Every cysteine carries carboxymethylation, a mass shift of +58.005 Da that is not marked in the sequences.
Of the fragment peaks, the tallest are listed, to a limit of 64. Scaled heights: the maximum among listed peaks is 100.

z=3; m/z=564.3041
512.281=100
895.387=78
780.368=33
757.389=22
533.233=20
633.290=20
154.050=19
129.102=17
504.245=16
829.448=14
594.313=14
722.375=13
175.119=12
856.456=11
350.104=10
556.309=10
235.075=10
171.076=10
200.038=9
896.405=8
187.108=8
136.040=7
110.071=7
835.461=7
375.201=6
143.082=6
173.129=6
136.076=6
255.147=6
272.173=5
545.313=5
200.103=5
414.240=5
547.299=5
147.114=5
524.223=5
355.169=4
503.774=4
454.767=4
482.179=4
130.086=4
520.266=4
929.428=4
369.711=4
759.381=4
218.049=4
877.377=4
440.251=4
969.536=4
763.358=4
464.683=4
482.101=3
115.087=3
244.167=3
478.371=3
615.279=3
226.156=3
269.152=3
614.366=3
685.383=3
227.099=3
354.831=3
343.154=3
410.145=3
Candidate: RLSTSPDVIQGHQPR (confidence 99%)
Mods: none
Elemental formula: C71H119N25O23
Mass error: -0.4 ppm
Bonds covered: 8 of 14
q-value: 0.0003
Protein match: Ubiquitin-conjugating enzyme E2 J1 (UBE2J1, Q9Y385)
Position in protein: 264-278
Measured neutral mass: 1689.890 Da
Fragment annotation: 110.071 (imm H); 175.119 (y1+); 255.147 (y2-NH3+); 269.152 (y4++); 272.173 (y2+); 520.266 (y4-NH3+); 545.313 (b5+); 594.313 (y5+); 722.375 (y6+); 757.389 (b7+); 759.381 (y14-NH3++); 835.461 (y7+); 856.456 (b8+); 969.536 (b9+)
Likely also present: SM[+15.9949]DFEEAER [z=2] - 235.075 (b2+); 350.104 (b3+); 375.201 (y3+); 504.245 (y4+); 633.290 (y5+); 895.387 (y7+)

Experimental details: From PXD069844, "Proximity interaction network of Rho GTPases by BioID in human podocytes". Organism(s): Homo sapiens. Experimental condition: material: immortalized podocytes, streptavidin pulldown; treatment: BioID bait Rac1; genotype: wild type. Protein digestion was performed with trypsin. Spectrometer: Orbitrap Fusion.